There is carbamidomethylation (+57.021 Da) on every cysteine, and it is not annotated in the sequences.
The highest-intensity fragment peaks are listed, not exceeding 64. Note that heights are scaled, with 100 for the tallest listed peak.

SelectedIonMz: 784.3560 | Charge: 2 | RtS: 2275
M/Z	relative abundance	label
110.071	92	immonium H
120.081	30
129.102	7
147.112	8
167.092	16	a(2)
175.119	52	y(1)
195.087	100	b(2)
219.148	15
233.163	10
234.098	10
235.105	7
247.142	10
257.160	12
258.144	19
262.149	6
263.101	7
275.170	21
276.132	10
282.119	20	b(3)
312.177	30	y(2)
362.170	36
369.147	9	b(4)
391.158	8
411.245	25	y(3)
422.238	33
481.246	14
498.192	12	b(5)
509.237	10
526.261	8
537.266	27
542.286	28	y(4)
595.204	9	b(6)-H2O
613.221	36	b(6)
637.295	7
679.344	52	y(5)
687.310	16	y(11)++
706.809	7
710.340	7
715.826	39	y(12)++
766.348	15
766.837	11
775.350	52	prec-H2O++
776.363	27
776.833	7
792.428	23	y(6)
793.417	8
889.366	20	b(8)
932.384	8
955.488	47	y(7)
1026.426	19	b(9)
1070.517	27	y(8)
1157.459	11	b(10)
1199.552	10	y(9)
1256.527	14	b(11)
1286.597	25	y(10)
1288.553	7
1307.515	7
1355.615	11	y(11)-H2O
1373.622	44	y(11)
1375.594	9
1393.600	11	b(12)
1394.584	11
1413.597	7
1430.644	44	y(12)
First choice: HGSSEDYLHMVHR
How sure: confident, 99%
Elemental formula: C66H98N22O21S | Matched intensity: 67% | From protein: Nipped-B-like protein (NIPBL, Q6KC79) | Position in protein: 241-253 | Order not shown by the fragments: none

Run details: Taxonomy: Homo sapiens. Sample conditions: strain: K562; treatment: none (nuclear proteome); extract: nuclear extract, FASP digest; method: label-free, SAX fractionation; fraction: SAX pH 6. Digestion enzyme: trypsin. MS/MS fragmentation: HCD.